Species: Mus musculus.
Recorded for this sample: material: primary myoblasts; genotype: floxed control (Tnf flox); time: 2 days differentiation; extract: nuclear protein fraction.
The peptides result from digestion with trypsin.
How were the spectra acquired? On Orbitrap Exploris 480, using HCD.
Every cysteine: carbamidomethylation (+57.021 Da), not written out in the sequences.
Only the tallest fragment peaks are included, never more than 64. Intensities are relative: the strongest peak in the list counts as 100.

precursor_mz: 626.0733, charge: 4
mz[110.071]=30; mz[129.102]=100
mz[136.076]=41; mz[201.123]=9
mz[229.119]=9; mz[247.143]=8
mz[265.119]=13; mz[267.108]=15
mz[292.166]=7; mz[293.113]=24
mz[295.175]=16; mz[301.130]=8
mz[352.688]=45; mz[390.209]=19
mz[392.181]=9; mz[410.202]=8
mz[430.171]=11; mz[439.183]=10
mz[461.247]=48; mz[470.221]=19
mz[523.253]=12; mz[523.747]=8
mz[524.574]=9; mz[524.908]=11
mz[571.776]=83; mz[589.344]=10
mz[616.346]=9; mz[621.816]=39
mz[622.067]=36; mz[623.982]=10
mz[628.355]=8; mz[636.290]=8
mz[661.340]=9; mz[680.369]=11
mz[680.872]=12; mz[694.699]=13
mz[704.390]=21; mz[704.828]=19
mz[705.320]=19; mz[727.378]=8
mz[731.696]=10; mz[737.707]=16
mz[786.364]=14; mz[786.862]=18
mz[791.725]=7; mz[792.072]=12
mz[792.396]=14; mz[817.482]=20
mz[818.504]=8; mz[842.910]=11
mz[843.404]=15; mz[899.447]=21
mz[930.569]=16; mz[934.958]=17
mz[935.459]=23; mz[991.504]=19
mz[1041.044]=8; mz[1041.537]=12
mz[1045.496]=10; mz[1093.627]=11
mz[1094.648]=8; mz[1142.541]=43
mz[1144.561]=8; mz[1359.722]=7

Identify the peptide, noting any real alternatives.
KYEVLALLYHEPPEDDKASQR (firm, 99%)

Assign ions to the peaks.
390.209 [y3] | 461.247 [y4] | 589.344 [y5] | 295.175 [y5^2] | 352.688 [y6^2] | 410.202 [y7^2] | 1045.496 [y9] | 523.253 [y9^2] | 1142.541 [y10] | 571.776 [y10^2] | 636.290 [y11^2] | 704.828 [y12^2] | 470.221 [y12^3] | 786.364 [y13^2] | 524.574 [y13^3] | 842.910 [y14^2] | 934.958 [y16^2] | 991.504 [y17^2] | 661.340 [y17^3] | 1041.044 [y18^2] | 791.725 [y20^3] | 292.166 [b2] | 704.390 [b6] | 817.482 [b7] | 930.569 [b8] | 1093.627 [b9] | 1359.722 [b11] | 680.369 [b11^2] | 899.447 [b15^2] | 621.816 [precursor-NH3^4] | 201.123 [int. EV-CO] | 229.119 [int. EV] | 265.119 [int. YE-CO] | 267.108 [int. HE] | 293.113 [int. YE] | 301.130 [int. YH] | 392.181 [int. YEV] | 430.171 [int. YHE] | 439.183 [int. PPED] | 110.071 [H immonium] | 136.076 [Y immonium] | 524.908 [y13^3 isotope] | 622.067 [precursor-NH3^4 isotope] | 680.872 [b11^2 isotope] | 786.862 [y13^2 isotope] | 935.459 [y16^2 isotope] | 1041.537 [y18^2 isotope]

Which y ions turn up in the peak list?
y3, y4, y5, y6, y7, y9, y10, y11, y12, y13, y14, y16, y17, y18 and y20.

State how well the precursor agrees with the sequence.
We calculate m/z 626.0722, so the error is +1.7 ppm.

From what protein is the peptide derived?
Calsequestrin-1 (Casq1, O09165), residues 63 to 83.

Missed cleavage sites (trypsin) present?
The number of missed sites is 2: after K1 and K17.